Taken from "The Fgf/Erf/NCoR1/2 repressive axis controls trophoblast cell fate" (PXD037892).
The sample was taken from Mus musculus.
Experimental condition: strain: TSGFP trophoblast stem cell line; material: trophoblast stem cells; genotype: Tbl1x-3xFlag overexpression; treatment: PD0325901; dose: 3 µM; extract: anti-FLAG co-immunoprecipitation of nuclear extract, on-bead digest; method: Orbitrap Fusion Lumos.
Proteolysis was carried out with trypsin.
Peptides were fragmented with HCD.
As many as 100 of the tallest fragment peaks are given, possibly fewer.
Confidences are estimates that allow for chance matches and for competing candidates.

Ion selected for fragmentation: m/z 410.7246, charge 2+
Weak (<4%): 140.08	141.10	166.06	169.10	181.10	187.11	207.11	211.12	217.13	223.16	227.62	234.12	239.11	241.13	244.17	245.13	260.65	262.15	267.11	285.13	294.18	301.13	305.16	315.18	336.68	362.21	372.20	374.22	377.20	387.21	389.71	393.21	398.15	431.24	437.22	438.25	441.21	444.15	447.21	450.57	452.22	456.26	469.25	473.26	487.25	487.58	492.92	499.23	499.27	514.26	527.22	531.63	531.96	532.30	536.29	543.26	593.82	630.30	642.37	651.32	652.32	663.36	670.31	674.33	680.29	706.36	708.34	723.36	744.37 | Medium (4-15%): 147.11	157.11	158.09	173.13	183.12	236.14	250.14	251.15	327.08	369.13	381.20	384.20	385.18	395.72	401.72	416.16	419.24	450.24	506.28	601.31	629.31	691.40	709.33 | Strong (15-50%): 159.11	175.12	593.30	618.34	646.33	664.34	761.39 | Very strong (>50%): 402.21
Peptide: RASSPFR (99%)
Chemical formula: C35H57N13O10 | Protein: Nucleolar and coiled-body phosphoprotein 1 (Nolc1, E9Q5C9) | Location: 623-629 | Protein's organism: Mus musculus | Order not shown by the fragments: none
Peak assignments: y1-H2O+ = 157.11, y1-NH3+ = 158.09, y1+ = 175.12, b2-NH3+ = 211.12, b5-H2O++ = 241.13, y4-NH3++ = 245.13, b5++ = 250.14, y2-NH3+ = 305.16, b3+ = 315.18, a4+ = 374.22, b4-H2O+ = 384.20, b4-NH3+ = 385.18, prec-H2O++ = 401.72, b4+ = 402.21, y3+ = 419.24, b5+ = 499.27, y5+ = 593.30, a6+ = 618.34, b6-NH3+ = 629.31, b6+ = 646.33, y6+ = 664.34